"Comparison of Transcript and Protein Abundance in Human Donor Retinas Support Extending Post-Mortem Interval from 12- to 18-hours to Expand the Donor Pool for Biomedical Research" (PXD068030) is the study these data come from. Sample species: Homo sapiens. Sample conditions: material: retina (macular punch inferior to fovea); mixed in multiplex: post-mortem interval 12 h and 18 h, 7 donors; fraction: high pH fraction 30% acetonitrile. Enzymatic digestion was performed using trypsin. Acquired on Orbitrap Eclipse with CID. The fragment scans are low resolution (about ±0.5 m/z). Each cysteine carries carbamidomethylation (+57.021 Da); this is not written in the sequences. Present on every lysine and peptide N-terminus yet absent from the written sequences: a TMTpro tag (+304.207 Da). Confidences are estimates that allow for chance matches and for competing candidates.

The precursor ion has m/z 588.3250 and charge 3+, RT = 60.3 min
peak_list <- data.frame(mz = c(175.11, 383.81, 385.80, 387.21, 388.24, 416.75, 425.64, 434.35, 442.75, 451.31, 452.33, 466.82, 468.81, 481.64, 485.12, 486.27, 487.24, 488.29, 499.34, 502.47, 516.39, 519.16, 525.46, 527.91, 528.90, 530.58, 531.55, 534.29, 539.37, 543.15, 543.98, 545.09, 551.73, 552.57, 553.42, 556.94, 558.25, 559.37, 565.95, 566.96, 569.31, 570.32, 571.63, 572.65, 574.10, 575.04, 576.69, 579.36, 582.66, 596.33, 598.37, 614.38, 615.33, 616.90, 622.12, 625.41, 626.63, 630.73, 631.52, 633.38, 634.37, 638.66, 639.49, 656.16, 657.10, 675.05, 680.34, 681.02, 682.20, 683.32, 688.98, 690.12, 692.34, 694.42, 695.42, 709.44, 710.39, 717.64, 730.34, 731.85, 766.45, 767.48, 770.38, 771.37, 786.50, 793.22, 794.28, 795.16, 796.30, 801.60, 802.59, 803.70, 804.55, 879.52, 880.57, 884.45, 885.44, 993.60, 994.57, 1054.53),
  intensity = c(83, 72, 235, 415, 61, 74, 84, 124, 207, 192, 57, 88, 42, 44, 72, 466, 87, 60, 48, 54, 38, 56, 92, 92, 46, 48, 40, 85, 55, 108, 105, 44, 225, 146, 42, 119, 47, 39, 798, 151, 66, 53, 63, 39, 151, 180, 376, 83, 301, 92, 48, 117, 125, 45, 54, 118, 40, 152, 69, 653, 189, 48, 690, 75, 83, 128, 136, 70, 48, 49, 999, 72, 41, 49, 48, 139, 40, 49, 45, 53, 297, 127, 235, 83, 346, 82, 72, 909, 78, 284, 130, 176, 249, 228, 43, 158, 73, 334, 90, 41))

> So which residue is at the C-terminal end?
Arginine, written R.

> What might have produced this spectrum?
AYGLGLNHFVPDR - 99%

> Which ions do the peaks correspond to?
- y1, 175.11
- y6++, 385.80
- y3, 387.21
- y3 iso1, 388.24
- y7++, 442.75
- y4, 486.27
- y4 iso1, 487.24
- y8++, 499.34
- y9++, 527.91
- b2, 539.37
- b8-H2O++, 556.94
- b8++, 565.95
- p-H2O+++, 582.66
- b3, 596.33
- y5-H2O, 615.33
- y5, 633.38
- y5 iso1, 634.37
- b9++, 639.49
- b10++, 688.98
- y12++, 694.42
- b4, 709.44
- b4 iso1, 710.39
- b5, 766.45
- b5 iso1, 767.48
- y6, 770.38
- y6 iso1, 771.37
- b12++, 795.16
- b6, 879.52
- b6 iso1, 880.57
- y7, 884.45
- y7 iso1, 885.44
- b7, 993.60
- b7 iso1, 994.57
- y9, 1054.53

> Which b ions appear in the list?
b2, b3, b4, b5, b6, b7, b8, b9, b10 and b12.

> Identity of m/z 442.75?
m/z 442.75 is y7++: the last 7 residues (NHFVPDR), charge 2+.

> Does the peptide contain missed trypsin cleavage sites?
Zero.

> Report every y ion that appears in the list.
y1, y3, y4, y5, y6, y7, y8, y9 and y12.